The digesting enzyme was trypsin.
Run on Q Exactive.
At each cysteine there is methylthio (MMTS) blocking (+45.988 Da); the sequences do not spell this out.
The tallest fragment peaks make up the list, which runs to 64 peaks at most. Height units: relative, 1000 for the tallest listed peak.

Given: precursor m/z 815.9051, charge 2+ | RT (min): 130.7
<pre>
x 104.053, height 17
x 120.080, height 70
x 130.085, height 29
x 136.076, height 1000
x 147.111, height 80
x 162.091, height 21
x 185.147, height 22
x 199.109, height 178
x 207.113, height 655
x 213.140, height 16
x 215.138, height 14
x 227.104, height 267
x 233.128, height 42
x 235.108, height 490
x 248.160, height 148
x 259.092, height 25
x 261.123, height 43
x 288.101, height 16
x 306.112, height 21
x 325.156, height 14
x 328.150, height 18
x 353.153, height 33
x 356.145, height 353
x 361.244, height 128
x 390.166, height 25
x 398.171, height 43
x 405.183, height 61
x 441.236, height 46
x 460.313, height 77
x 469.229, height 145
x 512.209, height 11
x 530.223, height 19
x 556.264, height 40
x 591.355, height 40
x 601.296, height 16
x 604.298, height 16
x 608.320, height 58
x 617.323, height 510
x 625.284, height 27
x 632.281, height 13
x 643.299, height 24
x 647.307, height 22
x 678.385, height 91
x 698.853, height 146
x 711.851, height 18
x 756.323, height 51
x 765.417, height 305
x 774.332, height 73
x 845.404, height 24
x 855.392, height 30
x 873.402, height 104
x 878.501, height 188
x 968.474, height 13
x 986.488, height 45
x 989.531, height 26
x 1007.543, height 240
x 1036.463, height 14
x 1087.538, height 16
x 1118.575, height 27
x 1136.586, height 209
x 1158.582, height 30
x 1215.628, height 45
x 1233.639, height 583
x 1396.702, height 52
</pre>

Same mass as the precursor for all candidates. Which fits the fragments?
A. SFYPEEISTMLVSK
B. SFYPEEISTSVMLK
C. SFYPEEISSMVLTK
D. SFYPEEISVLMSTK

Choice C (SFYPEEISSMVLTK). b and y ions matched in the spectrum: 12 for A, 12 for B, 16 for C and 13 for D.

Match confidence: confident
Fragment matches: 104.053 -> immonium M | 120.080 -> immonium F | 130.085 -> y1-NH3 | 136.076 -> immonium Y | 147.111 -> y1 | 199.109 -> int(PE-CO) | 207.113 -> a2 | 215.138 -> int(LT) | 227.104 -> int(PE) | 233.128 -> int(YP-CO) | 235.108 -> b2 | 248.160 -> y2 | 259.092 -> int(EE) | 261.123 -> int(YP) | 288.101 -> int(SSM-H2O) | 306.112 -> int(SSM) | 356.145 -> int(PEE) | 361.244 -> y3 | 390.166 -> int(YPE) | 398.171 -> b3 | 405.183 -> int(SSMV) | 460.313 -> y4 | 469.229 -> int(PEEI) | 556.264 -> int(PEEIS) | 591.355 -> y5 | 608.320 -> y11-H2O 2+ | 617.323 -> y11 2+ | 678.385 -> y6 | 698.853 -> y12 2+ | 765.417 -> y7 | 878.501 -> y8 | 989.531 -> y9-H2O | 1007.543 -> y9 | 1118.575 -> y10-H2O | 1136.586 -> y10 | 1215.628 -> y11-H2O | 1233.639 -> y11 | 1396.702 -> y12